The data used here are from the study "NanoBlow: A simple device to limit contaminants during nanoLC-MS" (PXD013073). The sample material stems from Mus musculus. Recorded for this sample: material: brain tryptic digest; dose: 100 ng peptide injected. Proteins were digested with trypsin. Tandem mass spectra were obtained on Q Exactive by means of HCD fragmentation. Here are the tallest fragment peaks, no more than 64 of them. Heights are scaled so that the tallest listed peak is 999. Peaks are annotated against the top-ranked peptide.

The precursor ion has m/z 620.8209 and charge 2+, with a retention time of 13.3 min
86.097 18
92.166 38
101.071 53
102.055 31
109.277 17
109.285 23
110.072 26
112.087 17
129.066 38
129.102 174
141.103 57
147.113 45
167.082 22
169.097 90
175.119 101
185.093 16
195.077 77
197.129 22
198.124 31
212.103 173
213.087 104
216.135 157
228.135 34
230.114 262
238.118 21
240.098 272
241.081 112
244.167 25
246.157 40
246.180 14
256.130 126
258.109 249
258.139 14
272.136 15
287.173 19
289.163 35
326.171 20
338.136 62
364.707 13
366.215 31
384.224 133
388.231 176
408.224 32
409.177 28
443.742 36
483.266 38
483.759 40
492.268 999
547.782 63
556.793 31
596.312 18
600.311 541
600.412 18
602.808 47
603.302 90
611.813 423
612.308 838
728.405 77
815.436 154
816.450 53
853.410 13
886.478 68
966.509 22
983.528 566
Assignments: 175.119 y1 +R, 289.163 y2 +N, 388.231 y3 +V, 600.311 y5 +PD, 728.405 y6 +K, 364.707 y6^2+, 815.436 y7 +S, 408.224 y7^2+, 886.478 y8 +A, 443.742 y8^2+, 983.528 y9 +P, 492.268 y9^2+, 556.793 y10^2+ +E, 258.109 b2 +QE, 853.410 b8, 272.136 y2-NH3, 966.509 y9-NH3, 483.266 y9-H2O^2+, 483.759 y9-NH3^2+, 547.782 y10-H2O^2+, 240.098 b2-H2O, 241.081 b2-NH3, 338.136 b3-NH3, 409.177 b4-NH3, 101.071 a1, 230.114 a2, 611.813 prec-H2O^2+, 612.308 prec-NH3^2+, 141.103 internal PA-CO, 169.097 internal PA, 185.093 internal PD-CO, 198.124 internal SK-H2O, 213.087 internal PD, 216.135 internal SK, 238.118 internal PAS-H2O, 256.130 internal PAS, 287.173 internal ASK, 384.224 internal PASK, 102.055 imm. E, 112.087 imm. R-NH3
Assignment: QEPASKPDVNR
Estimated probability: 99%
Lower-ranked matches: none in contention
Molecular formula: C51H85N17O19
Precursor error: +5.2 ppm
Source protein: Proline-rich transmembrane protein 2 (Prrt2, E9PUL5)
Residues: 108-118
Measured neutral mass: 1239.627 Da
Order not shown by the fragments: P7-D8